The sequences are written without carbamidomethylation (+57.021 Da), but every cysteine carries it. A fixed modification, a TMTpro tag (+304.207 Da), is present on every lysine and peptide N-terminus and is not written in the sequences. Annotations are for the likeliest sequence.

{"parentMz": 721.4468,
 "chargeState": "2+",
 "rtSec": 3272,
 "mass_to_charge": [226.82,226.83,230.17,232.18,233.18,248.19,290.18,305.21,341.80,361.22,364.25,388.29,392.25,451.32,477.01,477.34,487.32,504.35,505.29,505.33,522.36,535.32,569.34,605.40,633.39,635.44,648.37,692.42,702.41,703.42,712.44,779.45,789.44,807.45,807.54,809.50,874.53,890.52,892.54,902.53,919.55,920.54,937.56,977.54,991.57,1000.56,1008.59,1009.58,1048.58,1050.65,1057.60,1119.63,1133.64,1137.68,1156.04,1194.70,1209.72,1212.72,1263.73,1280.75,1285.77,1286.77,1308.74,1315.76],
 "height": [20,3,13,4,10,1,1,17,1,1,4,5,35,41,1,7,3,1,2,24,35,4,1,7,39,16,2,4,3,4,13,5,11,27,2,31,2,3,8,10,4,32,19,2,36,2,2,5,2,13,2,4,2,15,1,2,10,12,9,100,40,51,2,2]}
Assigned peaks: {"451.32": "y1 +K", "522.36": "y2 +A", "635.44": "y3 +L", "809.50": "y5 +SS", "937.56": "y6 +Q", "1050.65": "y7 +L", "392.25": "b1 +S", "505.33": "b2 +L", "633.39": "b3 +Q", "807.45": "b5 +SS", "920.54": "b6 +L", "991.57": "b7 +A", "504.35": "y2-H2O", "919.55": "y6-H2O", "487.32": "b2-H2O", "702.41": "b4-H2O", "789.44": "b5-H2O", "902.53": "b6-H2O", "364.25": "a1", "477.34": "a2", "605.40": "a3", "779.45": "a5", "892.54": "a6", "712.44": "precursor-H2O 2+", "305.21": "tag ion"}
Suggested sequence: SLQSSLAK
Confidence: confident, 99%
Competing matches: n/a
Error: -0.5 ppm; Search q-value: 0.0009; From protein: Threonine--tRNA ligase (thrS, Q6MML0); Location: 644-651; Taxon: Bdellovibrio bacteriovorus; Precursor neutral mass: 1440.879 Da

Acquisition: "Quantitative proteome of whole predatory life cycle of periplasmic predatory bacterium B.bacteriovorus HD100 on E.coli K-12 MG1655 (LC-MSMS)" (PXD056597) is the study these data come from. Derived from Bdellovibrio bacteriovorus HD100. The sample: strain: HD100 and K-12 MG1655; material: cell pellet; genotype: wild type; medium: Ca/HEPES buffer. The protein sample was treated with trypsin for digestion. Instrument = Orbitrap Fusion Lumos.